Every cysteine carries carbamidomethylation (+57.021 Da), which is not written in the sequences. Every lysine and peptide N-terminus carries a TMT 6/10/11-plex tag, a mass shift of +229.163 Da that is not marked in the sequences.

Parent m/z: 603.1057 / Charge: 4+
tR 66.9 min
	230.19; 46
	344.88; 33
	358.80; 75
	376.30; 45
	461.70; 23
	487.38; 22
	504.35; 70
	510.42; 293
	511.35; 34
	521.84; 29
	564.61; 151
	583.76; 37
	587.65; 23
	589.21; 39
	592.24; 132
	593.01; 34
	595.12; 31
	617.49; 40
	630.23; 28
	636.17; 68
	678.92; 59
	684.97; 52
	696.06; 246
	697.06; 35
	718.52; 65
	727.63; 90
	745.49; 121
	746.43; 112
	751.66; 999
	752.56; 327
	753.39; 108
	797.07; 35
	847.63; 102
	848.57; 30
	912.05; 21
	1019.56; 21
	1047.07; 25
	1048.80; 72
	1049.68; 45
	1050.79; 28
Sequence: KETSDGEKETIQK, secure, 99%
Mods: only the fixed ones
Intensity explained: 27%
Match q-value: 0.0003
Organism: Homo sapiens
Order not shown by the fragments: S4-D5, G6-E9
Peak assignments: b2²⁺ 358.80 | y1 376.30 | y2-NH3 487.38 | y2 504.35 | b5²⁺ 510.42 | y3 617.49 | y8²⁺ 696.06 | y4 718.52 | y10²⁺ 797.07 | y5 or y11²⁺ 847.63 | y12²⁺ 912.05 | b5 1019.56

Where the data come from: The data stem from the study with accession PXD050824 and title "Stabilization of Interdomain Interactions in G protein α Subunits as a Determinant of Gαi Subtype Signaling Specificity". The sample derives from Homo sapiens. The proteins underwent trypsin digestion. The peptide ions were fragmented by CID; the mass spectrometer was Orbitrap Fusion. Low-resolution MS/MS; allow 0.5 m/z on fragment masses.